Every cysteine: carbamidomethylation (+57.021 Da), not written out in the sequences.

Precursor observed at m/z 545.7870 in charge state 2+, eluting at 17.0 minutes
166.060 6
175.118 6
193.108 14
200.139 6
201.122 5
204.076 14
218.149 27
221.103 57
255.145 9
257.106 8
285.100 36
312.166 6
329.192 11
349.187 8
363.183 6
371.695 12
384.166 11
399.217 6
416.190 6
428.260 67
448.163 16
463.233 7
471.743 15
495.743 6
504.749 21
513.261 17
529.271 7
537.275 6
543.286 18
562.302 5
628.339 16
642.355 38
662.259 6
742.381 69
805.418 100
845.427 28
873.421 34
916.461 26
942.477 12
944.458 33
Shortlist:
  SGRDLVNMAK - 0.99
Formula: C44H79N15O15S
Backbone bonds with an ion: 6 of 9
Observed mass: 1089.559 Da
Fragment assignments:
166.060 6 ?
175.118 6 ?
193.108 14 ?
200.139 6 y2-H2O+
201.122 5 y2-NH3+
204.076 14 ?
218.149 27 y2+
221.103 57 ?
255.145 9 ?
257.106 8 ?
285.100 36 ?
312.166 6 ?
329.192 11 ?
349.187 8 y3+
363.183 6 b7-NH3++
371.695 12 b7++
384.166 11 ?
399.217 6 ?
416.190 6 b4+
428.260 67 ?
448.163 16 ?
463.233 7 y4+
471.743 15 ?
495.743 6 ?
504.749 21 ?
513.261 17 ?
529.271 7 b5+
537.275 6 parent-NH3++
543.286 18 ?
562.302 5 y5+
628.339 16 b6+
642.355 38 ?
662.259 6 ?
742.381 69 b7+
805.418 100 ?
845.427 28 a8+
873.421 34 b8+
916.461 26 a9+
942.477 12 ?
944.458 33 b9+

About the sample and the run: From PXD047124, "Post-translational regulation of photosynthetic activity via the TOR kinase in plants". Organism: Nicotiana benthamiana. The sample: material: leaf. Digestion: trypsin. Spectra were acquired by HCD fragmentation; the instrument was Q Exactive.